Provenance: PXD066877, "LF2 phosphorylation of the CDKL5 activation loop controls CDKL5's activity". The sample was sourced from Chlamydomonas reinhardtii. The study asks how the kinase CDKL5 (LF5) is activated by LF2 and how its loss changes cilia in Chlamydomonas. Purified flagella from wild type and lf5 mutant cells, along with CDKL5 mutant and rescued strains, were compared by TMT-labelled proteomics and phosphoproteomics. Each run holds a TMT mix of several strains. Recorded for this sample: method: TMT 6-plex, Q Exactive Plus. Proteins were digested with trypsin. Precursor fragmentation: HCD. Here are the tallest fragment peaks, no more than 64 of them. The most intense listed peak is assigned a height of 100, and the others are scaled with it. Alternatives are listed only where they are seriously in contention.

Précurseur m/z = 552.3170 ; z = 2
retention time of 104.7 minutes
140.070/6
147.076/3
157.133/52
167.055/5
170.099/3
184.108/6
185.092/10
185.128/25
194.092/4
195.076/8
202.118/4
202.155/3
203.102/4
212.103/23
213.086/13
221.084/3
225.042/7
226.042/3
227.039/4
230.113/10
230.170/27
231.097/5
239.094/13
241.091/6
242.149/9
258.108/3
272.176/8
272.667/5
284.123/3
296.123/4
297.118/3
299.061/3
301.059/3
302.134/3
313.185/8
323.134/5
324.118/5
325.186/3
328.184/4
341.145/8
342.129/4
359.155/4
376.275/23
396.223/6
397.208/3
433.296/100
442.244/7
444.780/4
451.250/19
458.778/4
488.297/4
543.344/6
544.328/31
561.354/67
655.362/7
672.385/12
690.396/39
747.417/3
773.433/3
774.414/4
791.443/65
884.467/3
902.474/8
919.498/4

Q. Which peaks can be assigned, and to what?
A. y1 at 376.275, y2 at 433.296, y3 at 561.354, y4 at 690.396, y5 at 791.443, y5++ at 396.223, y6 at 919.498, b2 at 185.128, b3 at 313.185, y3-H2O at 543.344, y3-NH3 at 544.328, y4-H2O at 672.385, y5-H2O at 773.433, y5-NH3 at 774.414, y6-NH3 at 902.474, y6-H2O++ at 451.250, b4-NH3 at 397.208, a2 at 157.133, int. QT-CO at 202.118, int. TE-CO at 203.102, int. QT-H2O at 212.103, int. TE-H2O at 213.086, int. QT at 230.113, int. TE at 231.097, int. LQ at 242.149, int. EQ at 258.108, int. QTE-H2O at 341.145, int. QTE at 359.155, cleaved tag at 230.170

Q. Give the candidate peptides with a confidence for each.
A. ALQTEQGK[+229.1629]
Reliability: 0.99
Runners-up: -

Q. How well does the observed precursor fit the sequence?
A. That is an error of +0.8 ppm, since the calculated m/z is 552.3165.

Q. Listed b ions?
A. b2 and b3.

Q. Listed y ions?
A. y1, y2, y3, y4, y5 and y6.

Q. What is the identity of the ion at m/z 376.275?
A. For m/z 376.275, the assignment is y1: the last residue (K), charge 1+.